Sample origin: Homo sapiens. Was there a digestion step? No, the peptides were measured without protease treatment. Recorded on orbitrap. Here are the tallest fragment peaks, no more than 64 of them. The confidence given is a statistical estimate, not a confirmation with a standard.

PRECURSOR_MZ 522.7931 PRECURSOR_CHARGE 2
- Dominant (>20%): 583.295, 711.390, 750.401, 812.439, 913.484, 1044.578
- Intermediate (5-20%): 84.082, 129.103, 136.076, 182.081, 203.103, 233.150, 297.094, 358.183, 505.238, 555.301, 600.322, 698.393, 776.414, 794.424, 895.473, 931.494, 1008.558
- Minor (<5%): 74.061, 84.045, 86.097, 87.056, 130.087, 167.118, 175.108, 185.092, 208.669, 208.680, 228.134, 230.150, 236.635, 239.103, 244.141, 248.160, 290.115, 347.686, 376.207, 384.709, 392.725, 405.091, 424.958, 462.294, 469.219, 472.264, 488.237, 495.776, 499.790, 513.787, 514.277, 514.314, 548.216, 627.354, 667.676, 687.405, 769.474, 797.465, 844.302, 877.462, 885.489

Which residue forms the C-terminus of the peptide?
It is leucine or isoleucine (L/I).

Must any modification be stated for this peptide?
No, none to report.

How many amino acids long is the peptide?
Residues: 9.

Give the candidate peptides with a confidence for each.
* SRNPQKTTL 99%

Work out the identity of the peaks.
y2 at 233.150, y4 at 462.294, y6 at 687.405, b2 at 244.141, b3 at 358.183, b5 at 583.295, b6 at 711.390, b7 at 812.439, b8 at 913.484, b6-NH3 2+ at 347.686, b7-H2O at 794.424, b8-H2O at 895.473, a5 at 555.301, a8 at 885.489, precursor-H2O 2+ at 513.787, precursor-NH3 2+ at 514.277, precursor at 1044.578, immonium T at 74.061, immonium Q-NH3 at 84.045, immonium K-NH3 at 84.082, immonium L/I at 86.097, immonium N at 87.056

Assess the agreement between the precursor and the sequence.
The mass error is -0.7 ppm, as the calculated m/z is 522.7935.

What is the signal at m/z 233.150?
The identity of the m/z 233.150 peak is y2: the last 2 residues (TL), charge 1+.

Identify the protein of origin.
Metalloreductase STEAP4 (STEAP4, Q687X5), residues 49 to 57.